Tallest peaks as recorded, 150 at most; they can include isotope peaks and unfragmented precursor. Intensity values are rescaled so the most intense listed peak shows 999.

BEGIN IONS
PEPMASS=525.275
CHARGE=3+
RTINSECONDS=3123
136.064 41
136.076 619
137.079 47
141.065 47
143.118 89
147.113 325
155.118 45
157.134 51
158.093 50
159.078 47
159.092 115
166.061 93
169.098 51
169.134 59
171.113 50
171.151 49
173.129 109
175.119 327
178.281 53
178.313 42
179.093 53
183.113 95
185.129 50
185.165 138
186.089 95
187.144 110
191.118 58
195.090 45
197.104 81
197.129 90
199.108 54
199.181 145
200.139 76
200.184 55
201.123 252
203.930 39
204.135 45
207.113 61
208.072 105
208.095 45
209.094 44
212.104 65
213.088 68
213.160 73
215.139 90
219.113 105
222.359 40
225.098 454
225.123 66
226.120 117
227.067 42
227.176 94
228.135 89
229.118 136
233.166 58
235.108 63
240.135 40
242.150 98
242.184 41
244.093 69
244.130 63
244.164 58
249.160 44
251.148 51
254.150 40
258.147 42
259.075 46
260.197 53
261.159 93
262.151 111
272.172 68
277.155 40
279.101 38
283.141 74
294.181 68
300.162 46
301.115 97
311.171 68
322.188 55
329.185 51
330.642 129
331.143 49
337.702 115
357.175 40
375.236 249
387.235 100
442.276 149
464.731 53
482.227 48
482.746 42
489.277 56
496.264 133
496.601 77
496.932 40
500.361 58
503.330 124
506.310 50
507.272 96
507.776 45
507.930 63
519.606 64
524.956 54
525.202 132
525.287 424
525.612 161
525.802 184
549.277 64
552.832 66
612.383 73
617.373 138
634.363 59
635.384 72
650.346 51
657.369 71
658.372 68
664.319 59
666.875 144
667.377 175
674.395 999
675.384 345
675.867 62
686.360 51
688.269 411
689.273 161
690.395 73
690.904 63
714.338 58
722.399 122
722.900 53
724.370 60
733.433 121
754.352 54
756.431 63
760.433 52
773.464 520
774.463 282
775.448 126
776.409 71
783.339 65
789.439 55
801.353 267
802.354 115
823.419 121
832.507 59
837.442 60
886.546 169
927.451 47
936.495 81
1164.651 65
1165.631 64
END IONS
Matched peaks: y1 (175.119), y2 (262.151), y3 (375.236), y4 (503.330), y5 (617.373), y6 (674.395), y6^2 (337.702), y7 (773.464), y7^2 (387.235), y8 (886.546), y13^3 (496.264), b2 (225.098), b6 (688.269), b7 (801.353), y1-NH3 (158.093), y6-NH3 (657.369), y6-NH3^2 (329.185), y7-NH3 (756.431), b7-H2O (783.339), a2 (197.104), int LS-CO (173.129), int LS-H2O (183.113), int LV-CO (185.165), int GQ (186.089), int LS (201.123), int LV (213.160), int QD (244.093), int YL-CO (249.160), int YL (277.155), int GQD (301.115), immonium Y (136.076), immonium Y 13C (137.079), y13^3 13C (496.601), y13^3 13C2 (496.932), b6 13C (689.273), y7 13C (774.463), b7 13C (802.354)
Peptide call: SHGQDYLVGNKLSR
Match confidence: very high, 99%
PTMs: none
Intensity explained: 43%
Measured neutral mass: 1572.803 Da
Residues the ladder does not order: G3-Y6

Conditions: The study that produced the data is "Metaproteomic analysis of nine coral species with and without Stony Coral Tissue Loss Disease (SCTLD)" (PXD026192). Recorded for this sample: organism: Pseudodiploria strigosa; material: coral nubbin (tissue with skeleton). The peptides result from digestion with trypsin. The spectra were recorded on Orbitrap Fusion Lumos.